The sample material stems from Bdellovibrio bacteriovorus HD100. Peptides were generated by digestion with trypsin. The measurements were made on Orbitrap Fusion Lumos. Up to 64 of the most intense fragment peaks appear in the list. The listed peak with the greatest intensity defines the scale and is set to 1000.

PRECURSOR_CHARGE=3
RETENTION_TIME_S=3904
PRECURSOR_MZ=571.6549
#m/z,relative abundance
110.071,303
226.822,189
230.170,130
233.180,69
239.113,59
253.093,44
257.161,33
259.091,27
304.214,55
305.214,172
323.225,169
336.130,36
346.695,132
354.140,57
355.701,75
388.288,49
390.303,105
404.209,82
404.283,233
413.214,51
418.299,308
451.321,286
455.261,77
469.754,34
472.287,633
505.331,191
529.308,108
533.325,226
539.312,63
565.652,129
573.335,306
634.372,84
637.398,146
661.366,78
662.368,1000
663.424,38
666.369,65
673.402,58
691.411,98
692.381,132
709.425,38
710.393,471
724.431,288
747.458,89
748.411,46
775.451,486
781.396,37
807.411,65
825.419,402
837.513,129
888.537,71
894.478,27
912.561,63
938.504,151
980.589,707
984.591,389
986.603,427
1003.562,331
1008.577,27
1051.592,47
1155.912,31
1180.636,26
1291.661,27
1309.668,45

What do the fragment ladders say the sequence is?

The neutral mass is 1711.943 Da for the 3+ precursor at m/z 571.6549.

y series, C-terminal residue first, counted from water plus a proton (19.018):
y? 472.287: +453.269 = a gap of unknown composition
y? 573.335: +101.048 = T
y? 710.393: +137.058 = H
y? 825.419: +115.026 = D
y? 938.504: +113.085 = L/I
y? 1051.592: +113.088 = L/I
y? 1180.636: +129.044 = E
y? 1309.668: +129.032 = E
From the final y ion to the whole peptide (MH+): 403.28 = V with the terminal +304.21

Here is the b series, read from the N-terminus and starting from a proton (1.007):
b1 404.283: +403.276 = V with the terminal +304.21
b2 533.325: +129.042 = E
b3 662.368: +129.043 = E
b4 775.451: +113.083 = L/I
b5 888.537: +113.086 = L/I
b6 1003.562: +115.025 = D

Combined: (tmtpro)-VEELLDHT<gap 453.269>. These steps give only the mass of each gap. L stands for leucine or isoleucine, which have the same mass.

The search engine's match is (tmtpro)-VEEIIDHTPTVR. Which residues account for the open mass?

Gap 453.269 -> PTVR (453.270)
Peptide mass: 1711.943 Da (calculated).

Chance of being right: 99%
Fragment assignments: 110.071 is Imm-H; 239.113 is HT internal; 253.093 is DH internal; 257.161 is y2-NH3; 259.091 is EE internal; 305.214 is tag ion; 336.130 is DHT-H2O internal; 346.695 is y6-H2O++; 354.140 is DHT internal; 355.701 is y6++; 404.209 is y7-H2O++; 404.283 is b1; 413.214 is y7++; 455.261 is y4-NH3; 469.754 is y8++; 472.287 is y4; 505.331 is a2; 533.325 is b2; 565.652 is prec-H2O+++; 573.335 is y5; 634.372 is a3; 662.368 is b3; 692.381 is y6-H2O; 710.393 is y6; 747.458 is a4; 775.451 is b4; 807.411 is y7-H2O; 825.419 is y7; 888.537 is b5; 938.504 is y8; 1003.562 is b6; 1051.592 is y9; 1180.636 is y10; 1291.661 is y11-H2O; 1309.668 is y11